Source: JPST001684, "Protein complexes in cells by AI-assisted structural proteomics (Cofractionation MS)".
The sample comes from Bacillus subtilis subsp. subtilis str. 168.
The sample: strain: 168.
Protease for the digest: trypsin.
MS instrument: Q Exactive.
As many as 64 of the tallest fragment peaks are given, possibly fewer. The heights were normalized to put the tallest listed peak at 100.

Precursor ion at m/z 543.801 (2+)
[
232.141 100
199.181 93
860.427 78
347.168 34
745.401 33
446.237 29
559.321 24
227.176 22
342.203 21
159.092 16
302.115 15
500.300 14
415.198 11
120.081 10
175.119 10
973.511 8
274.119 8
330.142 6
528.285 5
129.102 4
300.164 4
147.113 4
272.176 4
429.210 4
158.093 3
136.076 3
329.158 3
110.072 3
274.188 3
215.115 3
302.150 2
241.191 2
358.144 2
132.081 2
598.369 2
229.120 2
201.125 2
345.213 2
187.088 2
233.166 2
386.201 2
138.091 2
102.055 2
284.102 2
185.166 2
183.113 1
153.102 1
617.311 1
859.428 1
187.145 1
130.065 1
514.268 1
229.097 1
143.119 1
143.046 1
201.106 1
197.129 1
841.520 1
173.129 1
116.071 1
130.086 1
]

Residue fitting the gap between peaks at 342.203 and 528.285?
The separation is 186.082, consistent with tryptophan (W) at residue mass 186.079.

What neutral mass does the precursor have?
1085.587 Da, which is the difference m/z − 1.00728 multiplied by 2.

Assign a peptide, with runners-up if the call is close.
IIDWIVN[+0.9840]GR
Probability correct: 99%

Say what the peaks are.
y1	175.119
y2	232.141
y3	347.168
y4	446.237
y5	559.321
y6	745.401
y7	860.427
y8	973.511
b2	227.176
b3	342.203
b4	528.285
y1-NH3	158.093
y2-NH3	215.115
y3-H2O	329.158
y3-NH3	330.142
y4-NH3	429.210
a2	199.181
internal-ID-CO	201.125
internal-ID	229.120
internal-DW-CO	274.119
internal-DW	302.115
internal-IDW	415.198
internal-DWIV	514.268
immonium W	159.092

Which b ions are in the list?
b2, b3 and b4.

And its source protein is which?
Uncharacterized protein YgxA (ygxA, Q04385), residues 86 to 94.

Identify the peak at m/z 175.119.
Peak m/z 175.119 -> y1: the last residue (R), charge 1+.

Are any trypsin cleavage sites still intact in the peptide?
Missed sites: 0.